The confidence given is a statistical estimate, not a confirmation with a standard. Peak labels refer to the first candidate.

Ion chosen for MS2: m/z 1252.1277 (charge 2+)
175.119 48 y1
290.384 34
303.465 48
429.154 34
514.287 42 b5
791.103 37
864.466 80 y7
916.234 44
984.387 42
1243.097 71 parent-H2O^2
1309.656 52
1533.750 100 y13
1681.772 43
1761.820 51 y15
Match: LVTEALDNNPQSIEDFKNGKDR
Posterior probability: 60%

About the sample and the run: The sample was sourced from Bacillus atrophaeus ATCC 9372. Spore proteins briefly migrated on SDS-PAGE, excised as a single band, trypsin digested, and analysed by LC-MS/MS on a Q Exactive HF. Recorded for this sample: strain: ATCC 9372; material: spores; extract: SDS-PAGE single band, trypsin digest. For digestion, trypsin was used. Run on Q Exactive HF.